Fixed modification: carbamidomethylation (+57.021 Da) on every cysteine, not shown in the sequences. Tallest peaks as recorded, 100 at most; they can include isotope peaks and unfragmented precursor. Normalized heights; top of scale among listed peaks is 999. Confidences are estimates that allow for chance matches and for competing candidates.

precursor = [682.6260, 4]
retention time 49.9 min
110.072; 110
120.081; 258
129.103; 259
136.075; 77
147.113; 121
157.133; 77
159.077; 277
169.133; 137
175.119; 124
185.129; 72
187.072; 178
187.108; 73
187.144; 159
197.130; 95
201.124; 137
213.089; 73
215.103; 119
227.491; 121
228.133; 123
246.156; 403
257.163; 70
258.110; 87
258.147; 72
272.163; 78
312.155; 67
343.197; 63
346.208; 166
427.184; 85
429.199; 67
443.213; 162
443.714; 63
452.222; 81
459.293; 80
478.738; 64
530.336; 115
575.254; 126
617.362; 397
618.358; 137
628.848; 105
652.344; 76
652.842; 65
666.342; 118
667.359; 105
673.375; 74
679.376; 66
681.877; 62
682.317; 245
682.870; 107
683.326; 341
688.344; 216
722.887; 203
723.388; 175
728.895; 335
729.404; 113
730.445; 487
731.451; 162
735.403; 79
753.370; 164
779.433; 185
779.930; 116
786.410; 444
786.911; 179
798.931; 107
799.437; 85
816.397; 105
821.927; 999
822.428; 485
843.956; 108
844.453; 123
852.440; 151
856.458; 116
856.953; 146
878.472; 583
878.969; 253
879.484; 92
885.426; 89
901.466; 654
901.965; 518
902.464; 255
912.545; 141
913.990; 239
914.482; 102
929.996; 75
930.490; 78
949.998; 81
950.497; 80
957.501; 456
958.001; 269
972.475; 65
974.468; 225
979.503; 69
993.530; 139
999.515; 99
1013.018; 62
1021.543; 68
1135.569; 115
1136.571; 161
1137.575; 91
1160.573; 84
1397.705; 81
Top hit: VKEWVNQNHPVLLEDPVLSAIAQK [near certain, 99%]
Molecular formula: C124H199N33O36
Error: -0.2 ppm
Share of listed intensity explained: 33%
Backbone bonds with an ion: 13 of 23
Identified fragments: 110.07 -> imm H; 129.10 -> y1-H2O; 147.11 -> y1; 257.16 -> y2-H2O; 258.15 -> y2-NH3; 272.16 -> int. LSA; 312.16 -> int. DPV; 343.20 -> int. SAIA; 346.21 -> y3; 459.29 -> y4; 530.34 -> y5; 617.36 -> y6; 666.34 -> b11(2+); 722.89 -> b12(2+); 723.39 -> b12(2+) iso1; 730.45 -> y7; 731.45 -> y7 iso1; 779.43 -> b13(2+); 779.93 -> b13(2+) iso1; 843.96 -> b14(2+); 844.45 -> b14(2+) iso1; 901.47 -> b15(2+); 901.97 -> b15(2+) iso1; 902.46 -> b15(2+) iso2; 913.99 -> y17-NH3(2+); 950.00 -> b16(2+); 950.50 -> b16(2+) iso1; 999.52 -> b17(2+); 1135.57 -> b9; 1136.57 -> b9 iso1; 1137.58 -> b9 iso2

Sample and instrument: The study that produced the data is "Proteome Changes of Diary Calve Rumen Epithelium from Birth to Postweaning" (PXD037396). The sample analysed here came from Bos taurus. Recorded for this sample: strain: Holstein; material: rumen epithelium. The proteins underwent trypsin digestion. The measurements used Q Exactive HF as the mass spectrometer and HCD for fragmentation.